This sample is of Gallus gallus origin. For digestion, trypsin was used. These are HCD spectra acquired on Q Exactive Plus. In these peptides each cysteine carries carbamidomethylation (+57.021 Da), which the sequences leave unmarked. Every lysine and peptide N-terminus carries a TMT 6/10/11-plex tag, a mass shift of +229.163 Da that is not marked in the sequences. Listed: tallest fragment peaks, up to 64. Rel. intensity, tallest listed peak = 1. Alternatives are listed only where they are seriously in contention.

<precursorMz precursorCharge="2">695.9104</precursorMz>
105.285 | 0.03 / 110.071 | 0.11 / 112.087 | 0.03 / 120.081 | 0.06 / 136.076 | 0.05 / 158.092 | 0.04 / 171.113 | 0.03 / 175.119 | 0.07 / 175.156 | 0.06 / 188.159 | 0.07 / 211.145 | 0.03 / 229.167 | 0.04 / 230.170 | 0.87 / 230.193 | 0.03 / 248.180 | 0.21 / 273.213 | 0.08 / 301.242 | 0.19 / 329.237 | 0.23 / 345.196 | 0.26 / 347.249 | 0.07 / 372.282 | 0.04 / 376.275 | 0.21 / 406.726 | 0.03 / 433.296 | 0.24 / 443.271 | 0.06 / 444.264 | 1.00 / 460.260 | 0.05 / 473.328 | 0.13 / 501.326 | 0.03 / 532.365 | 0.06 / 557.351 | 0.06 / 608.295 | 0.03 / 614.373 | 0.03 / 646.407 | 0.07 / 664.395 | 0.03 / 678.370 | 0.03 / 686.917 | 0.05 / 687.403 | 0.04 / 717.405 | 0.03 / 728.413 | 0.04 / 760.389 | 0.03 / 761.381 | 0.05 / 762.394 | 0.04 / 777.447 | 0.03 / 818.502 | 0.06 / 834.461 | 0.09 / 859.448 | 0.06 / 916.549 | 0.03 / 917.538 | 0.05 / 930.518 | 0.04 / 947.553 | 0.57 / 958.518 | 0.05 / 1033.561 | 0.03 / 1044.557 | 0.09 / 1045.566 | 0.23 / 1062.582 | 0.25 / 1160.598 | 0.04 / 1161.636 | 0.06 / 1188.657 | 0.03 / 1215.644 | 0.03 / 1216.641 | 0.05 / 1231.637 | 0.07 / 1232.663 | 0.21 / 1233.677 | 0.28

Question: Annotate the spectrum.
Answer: y1 +K 376.275 | y2 +G 433.296 | y3 +V 532.365 | y4 +N 646.407 | y5 +M 777.447 | y6 +G 834.461 | y7 +L 947.553 | y8 +N(+0.98) 1062.582 | b1 +V 329.237 | b2 +N(+0.98) 444.264 | b3 +L 557.351 | b4 +G 614.373 | b6 +MN 859.448 | b7 +V 958.518 | y7-NH3 930.518 | a1 301.242 | int. LG 171.113 | whole tag 230.170

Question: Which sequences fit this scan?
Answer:
1) VN(+0.98)LGMNVGK	confident, 99%

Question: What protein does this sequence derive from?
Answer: Pyruvate kinase PKM (PKM, P00548), residues 489 to 497 (other genes whose proteins hold it: 1).

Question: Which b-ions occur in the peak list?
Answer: b1, b2, b3, b4, b6 and b7.

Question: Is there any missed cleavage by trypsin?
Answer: Zero missed sites.

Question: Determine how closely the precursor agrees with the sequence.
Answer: Computed m/z 695.9101, giving +0.5 ppm error.